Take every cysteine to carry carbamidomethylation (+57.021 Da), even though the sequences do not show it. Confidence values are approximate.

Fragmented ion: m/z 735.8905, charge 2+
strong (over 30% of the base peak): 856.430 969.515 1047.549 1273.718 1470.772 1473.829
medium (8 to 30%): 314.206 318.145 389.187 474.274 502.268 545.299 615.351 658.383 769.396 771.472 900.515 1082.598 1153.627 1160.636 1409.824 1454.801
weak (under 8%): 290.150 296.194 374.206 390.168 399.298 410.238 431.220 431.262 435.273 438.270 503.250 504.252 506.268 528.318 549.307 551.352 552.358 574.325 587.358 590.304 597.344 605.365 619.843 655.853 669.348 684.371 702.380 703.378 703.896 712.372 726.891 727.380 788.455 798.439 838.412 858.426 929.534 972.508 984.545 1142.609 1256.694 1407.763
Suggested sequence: M(+15.99)GLALISGYNLFR
Confidence: 99%
Modifications: oxidation on M1; Chemical formula: C67H107N17O18S; Theoretical neutral mass: 1469.7701 Da; Backbone bonds with an ion: 8 of 12; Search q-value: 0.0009; Measured neutral mass: 1469.766 Da; Stretches of unproven order: M1-L3, L11-R13
Matched peaks:
290.15  a3
296.19  internal-LIS-H2O
314.21  internal-LIS
318.15  b3
389.19  b4
435.27  y3
438.27  b5-CH4SO
474.27  a5
502.27  b5
549.31  y4
551.35  b6-CH4SO
587.36  a6
597.34  b6-H2O
615.35  b6
684.37  b7-H2O
702.38  b7
712.37  y5
726.89  parent-H2O 2+
727.38  parent-NH3 2+
769.40  y6
838.41  y7-H2O
856.43  y7
969.52  y8
972.51  b10-CH4SO
1082.60  y9
1153.63  y10
1470.77  parent

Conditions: Derived from Mus musculus. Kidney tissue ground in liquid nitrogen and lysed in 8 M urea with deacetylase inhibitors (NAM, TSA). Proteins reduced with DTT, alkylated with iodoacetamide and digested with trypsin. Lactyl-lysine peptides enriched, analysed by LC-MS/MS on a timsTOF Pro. Sample details: material: kidney. Proteins were subjected to digestion with trypsin. For these measurements the instrument was timsTOF Pro. Fragment peaks have been charge-reduced to 1+ wherever their charge could be determined.